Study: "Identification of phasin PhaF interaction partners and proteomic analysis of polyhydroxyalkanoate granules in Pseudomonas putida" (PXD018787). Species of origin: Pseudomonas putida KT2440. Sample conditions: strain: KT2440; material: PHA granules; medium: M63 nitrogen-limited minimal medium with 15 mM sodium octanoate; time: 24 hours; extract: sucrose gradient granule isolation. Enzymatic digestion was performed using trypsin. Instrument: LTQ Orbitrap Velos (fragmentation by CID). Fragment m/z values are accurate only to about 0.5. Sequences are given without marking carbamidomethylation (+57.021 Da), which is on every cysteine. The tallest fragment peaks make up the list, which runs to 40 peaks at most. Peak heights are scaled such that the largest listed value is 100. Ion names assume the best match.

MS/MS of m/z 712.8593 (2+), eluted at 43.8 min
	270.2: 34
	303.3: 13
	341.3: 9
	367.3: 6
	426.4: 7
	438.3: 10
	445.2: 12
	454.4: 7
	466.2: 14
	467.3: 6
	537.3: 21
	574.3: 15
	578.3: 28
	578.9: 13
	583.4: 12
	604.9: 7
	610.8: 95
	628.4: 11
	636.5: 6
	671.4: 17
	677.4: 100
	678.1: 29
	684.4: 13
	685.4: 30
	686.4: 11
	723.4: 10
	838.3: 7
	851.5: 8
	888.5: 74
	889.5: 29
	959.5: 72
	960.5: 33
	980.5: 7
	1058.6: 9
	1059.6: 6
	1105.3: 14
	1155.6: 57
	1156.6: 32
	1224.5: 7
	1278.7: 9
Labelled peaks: 445.2: y4, 574.3: y5, 888.5: y7, 959.5: y8, 1058.6: y9, 1155.6: y10, 578.3: y10++, 270.2: b3, 367.3: b4, 466.2: b5, 537.3: b6, 723.4: b7, 851.5: b8, 980.5: b9, 1278.7: b12, 684.4: y6-H2O, 685.4: y6-NH3, 438.3: a5, 686.4: y6-NH3 isotope, 889.5: y7 isotope, 960.5: y8 isotope, 1059.6: y9 isotope, 1156.6: y10 isotope
Matches:
1. PGDPVAWQENAIK	0.99
Modified residues: none | Molecular formula: C64H97N17O20 | Calculated monoisotopic mass: 1423.7096 Da | Precursor error: -3.9 ppm | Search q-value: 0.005 | From protein: Poly(3-hydroxyalkanoate) polymerase 1 (phaA, Q88D25) | Position in protein: 501-513 | Species: Pseudomonas putida | Neutral mass: 1423.704 Da | Order not shown by the fragments: P1-D3, N10-I12